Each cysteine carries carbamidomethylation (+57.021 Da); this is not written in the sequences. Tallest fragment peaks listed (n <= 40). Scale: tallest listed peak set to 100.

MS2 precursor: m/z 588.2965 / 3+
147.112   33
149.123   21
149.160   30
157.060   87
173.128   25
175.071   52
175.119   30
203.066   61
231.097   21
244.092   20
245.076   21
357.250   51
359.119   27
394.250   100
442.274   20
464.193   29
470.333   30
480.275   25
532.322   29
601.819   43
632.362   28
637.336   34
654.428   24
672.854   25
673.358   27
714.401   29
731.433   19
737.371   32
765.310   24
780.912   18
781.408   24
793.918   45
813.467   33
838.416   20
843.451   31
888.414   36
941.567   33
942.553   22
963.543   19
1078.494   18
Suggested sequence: SDEEDFVKVEDLPLK (prob. 0.99)
Elemental formula: C78H123N17O29
Precursor mass error: +0.2 ppm
Intensity explained: 30%
Bond coverage: 8 of 14
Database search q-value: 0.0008
Order not fixed by the main ion series: E3-V7, E10-D11, P13-L14
Fragment assignments:
203.066  b2+
175.071  a2+
357.250  y3+
941.567  y8+
813.467  y7+
147.112  y1+
470.333  y4+
714.401  y6+
781.408  y13++ isotope
838.416  y14++
780.912  y13++

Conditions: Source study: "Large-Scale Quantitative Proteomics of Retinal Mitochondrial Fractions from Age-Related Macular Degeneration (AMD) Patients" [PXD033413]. organism=Homo sapiens. Experimental condition: material: retinal pigment epithelium, organelle-enriched fraction; clinical group: no AMD (Minnesota Grading System stage 1). Cleaved with trypsin. Data acquired on Orbitrap Fusion Lumos.